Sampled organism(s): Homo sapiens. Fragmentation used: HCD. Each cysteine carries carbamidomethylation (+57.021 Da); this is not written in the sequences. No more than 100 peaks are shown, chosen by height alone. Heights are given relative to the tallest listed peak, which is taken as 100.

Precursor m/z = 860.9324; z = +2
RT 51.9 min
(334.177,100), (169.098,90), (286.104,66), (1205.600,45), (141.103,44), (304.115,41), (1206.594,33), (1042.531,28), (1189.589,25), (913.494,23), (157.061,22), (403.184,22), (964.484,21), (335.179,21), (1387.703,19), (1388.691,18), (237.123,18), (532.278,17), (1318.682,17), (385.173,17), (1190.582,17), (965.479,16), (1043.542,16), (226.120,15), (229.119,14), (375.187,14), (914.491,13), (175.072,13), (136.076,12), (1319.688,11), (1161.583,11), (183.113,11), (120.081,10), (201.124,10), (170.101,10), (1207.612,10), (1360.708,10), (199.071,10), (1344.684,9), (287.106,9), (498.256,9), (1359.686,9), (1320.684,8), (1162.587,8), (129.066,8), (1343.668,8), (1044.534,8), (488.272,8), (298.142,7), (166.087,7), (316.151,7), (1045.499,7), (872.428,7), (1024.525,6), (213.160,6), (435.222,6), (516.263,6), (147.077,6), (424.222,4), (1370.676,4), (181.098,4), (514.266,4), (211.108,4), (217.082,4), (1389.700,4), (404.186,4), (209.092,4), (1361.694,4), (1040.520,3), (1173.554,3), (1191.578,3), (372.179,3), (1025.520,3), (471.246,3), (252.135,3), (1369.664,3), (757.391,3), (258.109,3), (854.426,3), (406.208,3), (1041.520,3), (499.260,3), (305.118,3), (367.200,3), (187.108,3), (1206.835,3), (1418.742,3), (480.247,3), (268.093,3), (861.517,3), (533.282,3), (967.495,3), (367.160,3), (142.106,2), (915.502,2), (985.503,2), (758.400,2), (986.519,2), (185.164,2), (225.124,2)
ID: SSEVLYERPQPTPAF (very high, 99%)
PTMs: none
Formula: C78H117N19O25
Error: +2.0 ppm
Bonds covered: 12 of 14
From protein: Coiled-coil domain-containing protein 120 (CCDC120, Q96HB5)
Residues: 393-407
Neutral mass: 1719.850 Da
Peak assignments: 334.18 [y3] | 169.10 [internal-PA] | 286.10 [b3-18] | 1205.60 [y10] | 141.10 [internal-PA-28] | 304.12 [b3] | 1206.59 [y10 isotope] | 1042.53 [y9] | 1189.59 [b10] | 913.49 [y8] | 157.06 [b2-18] | 403.18 [b4] | 964.48 [b8] | 335.18 [y3 isotope] | 237.12 [y2] | 532.28 [y5] | 1318.68 [y11] | 385.17 [b4-18] | 965.48 [b8 isotope] | 1043.54 [y9 isotope] | 226.12 [internal-PQ] | 229.12 [internal-EV] | 375.19 [a4] | 914.49 [y8 isotope] | 175.07 [b2] | 136.08 [imm(Y)] | 1319.69 [y11 isotope] | 120.08 [imm(F)] | 201.12 [internal-EV-28] | 170.10 [internal-PA isotope] | 199.07 [internal-SE-18] | 287.11 [b3-18 isotope] | 498.26 [b5-18] | 1320.68 [y11 2nd isotope] | 488.27 [a5] | 298.14 [internal-SEV-18] | 166.09 [y1] | 316.15 [internal-SEV] | 1024.53 [y9-18] | 213.16 [internal-VL] | 435.22 [y4] | 516.26 [b5] | 147.08 [a2] | 424.22 [internal-PQPT] | 1370.68 [b12-17] | 514.27 [y5-18] | 211.11 [internal-EV-18] | 217.08 [internal-SE] | 404.19 [b4 isotope] | 1025.52 [y9-18 isotope] | 757.39 [y7] | 499.26 [b5-18 isotope] | 305.12 [b3 isotope] | 367.20 [internal-PTPA] | 533.28 [y5 isotope] | 142.11 [internal-PA-28 isotope] | 758.40 [y7 isotope] | 185.16 [internal-VL-28]